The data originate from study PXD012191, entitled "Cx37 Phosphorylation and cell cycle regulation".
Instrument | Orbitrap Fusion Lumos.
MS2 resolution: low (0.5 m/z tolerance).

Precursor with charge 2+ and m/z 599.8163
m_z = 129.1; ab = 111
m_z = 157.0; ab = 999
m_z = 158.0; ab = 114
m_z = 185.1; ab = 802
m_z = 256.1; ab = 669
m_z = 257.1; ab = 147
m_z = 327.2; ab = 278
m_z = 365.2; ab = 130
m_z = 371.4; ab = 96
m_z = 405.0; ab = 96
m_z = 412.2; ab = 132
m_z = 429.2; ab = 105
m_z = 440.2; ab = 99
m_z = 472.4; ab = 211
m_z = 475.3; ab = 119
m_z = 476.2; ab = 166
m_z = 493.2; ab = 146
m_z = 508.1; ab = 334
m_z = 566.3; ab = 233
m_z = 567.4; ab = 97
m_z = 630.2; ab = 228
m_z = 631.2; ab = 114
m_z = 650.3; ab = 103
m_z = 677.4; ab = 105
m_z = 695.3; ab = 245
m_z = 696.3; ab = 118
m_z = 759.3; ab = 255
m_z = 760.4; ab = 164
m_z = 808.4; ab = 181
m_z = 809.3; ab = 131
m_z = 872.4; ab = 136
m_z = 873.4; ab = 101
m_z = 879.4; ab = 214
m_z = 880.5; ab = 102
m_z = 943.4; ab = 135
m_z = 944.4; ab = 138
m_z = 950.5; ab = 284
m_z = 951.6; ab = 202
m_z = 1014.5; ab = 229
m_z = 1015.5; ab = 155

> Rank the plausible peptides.
ALAAIEHQM(+15.99)AK
Est. probability: 0.99

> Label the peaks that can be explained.
  129.1 y1-H2O
  157.0 a2
  185.1 b2
  256.1 b3
  327.2 b4
  365.2 y3
  440.2 b5
  472.4 y8(2+)
  475.3 y4-H2O
  476.2 y4-NH3
  493.2 y4
  508.1 y9(2+)
  630.2 y5
  631.2 y5 13C
  759.3 y6
  760.4 y6 13C
  872.4 y7
  943.4 y8
  1014.5 y9
  1015.5 y9 13C

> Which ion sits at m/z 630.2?
m/z: 630.2 | Ion: y5 | Description: the last 5 residues (HQMAK), charge 1+

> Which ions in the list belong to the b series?
b2, b3, b4 and b5.